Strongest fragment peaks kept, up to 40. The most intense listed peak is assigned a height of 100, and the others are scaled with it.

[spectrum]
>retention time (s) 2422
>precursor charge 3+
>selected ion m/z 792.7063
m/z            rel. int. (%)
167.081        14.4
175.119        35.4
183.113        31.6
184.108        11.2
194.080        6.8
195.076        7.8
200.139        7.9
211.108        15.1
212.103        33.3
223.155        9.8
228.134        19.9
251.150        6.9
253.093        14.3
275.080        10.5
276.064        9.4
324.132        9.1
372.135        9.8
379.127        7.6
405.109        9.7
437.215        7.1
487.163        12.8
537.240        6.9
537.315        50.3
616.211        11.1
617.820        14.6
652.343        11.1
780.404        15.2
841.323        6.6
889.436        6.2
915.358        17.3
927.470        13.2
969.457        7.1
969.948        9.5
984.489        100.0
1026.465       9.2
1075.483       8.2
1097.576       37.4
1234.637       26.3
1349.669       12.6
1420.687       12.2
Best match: LNPNC(cam)DELADHIGFQDAYKR
Match confidence: 99%
Next best: nothing close
Modified residues: carbamidomethylation on C5
Formula: C102H154N30O34S
Theoretical neutral mass: 2375.0964 Da
Intensity explained: 81%
From protein: Osteocalcin (Bglap, P04640)
Position in protein: 74-93
Measured neutral mass: 2375.097 Da
Order taken from the database: L1-N2, D6-L8, A17-K19
Assigned peaks: 984.489 y8 | 537.315 y4 | 1097.576 y9 | 175.119 y1 | 212.103 internal NP | 1234.637 y10 | 228.134 b2 | 780.404 y6 | 211.108 b2-NH3 | 617.820 y10²⁺ | 253.093 internal DH | 927.470 y7 | 487.163 internal PNC(cam)D | 1349.669 y11 | 1420.687 y12 | 184.108 internal NP-CO | 652.343 y5 | 275.080 internal NC(cam) | 223.155 internal HI-CO | 372.135 internal PNC(cam) | 405.109 internal C(cam)DE | 276.064 internal C(cam)D | 1026.465 y17²⁺ | 324.132 internal ADH | 200.139 a2 | 969.457 y16²⁺ | 437.215 internal LADH | 251.150 internal HI | 889.436 y15²⁺

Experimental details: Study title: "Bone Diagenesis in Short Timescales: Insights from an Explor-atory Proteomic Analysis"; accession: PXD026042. The sample originates from Rattus rattus. Experimental condition: material: limb bone; extract: acid-insoluble guanidine hydrochloride extract. Proteolysis was carried out with trypsin. Acquisition instrument: Q Exactive HF.